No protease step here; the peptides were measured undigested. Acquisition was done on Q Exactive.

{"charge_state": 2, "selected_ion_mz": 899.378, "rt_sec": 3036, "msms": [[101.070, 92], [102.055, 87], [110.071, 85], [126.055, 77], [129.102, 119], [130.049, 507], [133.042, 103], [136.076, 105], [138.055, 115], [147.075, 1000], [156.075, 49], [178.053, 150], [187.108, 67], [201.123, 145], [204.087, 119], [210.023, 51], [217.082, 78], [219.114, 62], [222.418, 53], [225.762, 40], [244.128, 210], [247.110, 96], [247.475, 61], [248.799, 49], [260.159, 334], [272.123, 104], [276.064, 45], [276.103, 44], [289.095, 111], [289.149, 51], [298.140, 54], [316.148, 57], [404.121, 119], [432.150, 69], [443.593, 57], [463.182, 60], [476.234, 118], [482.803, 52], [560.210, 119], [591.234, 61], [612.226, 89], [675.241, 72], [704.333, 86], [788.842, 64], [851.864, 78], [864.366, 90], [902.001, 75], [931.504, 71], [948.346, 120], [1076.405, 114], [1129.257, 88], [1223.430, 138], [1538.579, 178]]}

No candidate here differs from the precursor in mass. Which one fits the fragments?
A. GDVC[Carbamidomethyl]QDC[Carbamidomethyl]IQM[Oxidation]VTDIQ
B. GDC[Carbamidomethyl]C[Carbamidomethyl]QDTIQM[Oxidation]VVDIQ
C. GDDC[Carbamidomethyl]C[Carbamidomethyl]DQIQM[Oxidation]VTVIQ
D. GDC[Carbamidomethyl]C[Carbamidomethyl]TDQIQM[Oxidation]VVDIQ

A, i.e. GDVC[Carbamidomethyl]QDC[Carbamidomethyl]IQM[Oxidation]VTDIQ. b and y ions with a match: 11 for A, 3 for B, 3 for C and 3 for D.

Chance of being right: 99%
What each peak is:
101.07 → imm. Q
130.05 → y1-NH3
133.04 → imm. C(cam)
147.08 → y1
201.12 → internal VT
217.08 → internal TD
219.11 → internal M[Oxidation]V-CO
244.13 → a3
247.11 → internal M[Oxidation]V
260.16 → y2
272.12 → b3
276.06 → internal DC[Carbamidomethyl]
289.10 → internal C[Carbamidomethyl]Q
298.14 → internal VTD-H2O
316.15 → internal VTD
404.12 → internal C[Carbamidomethyl]QD
432.15 → b4
463.18 → internal M[Oxidation]VTD
476.23 → y4
560.21 → b5
675.24 → b6
948.35 → b8
1076.41 → b9
1223.43 → b10
1538.58 → b13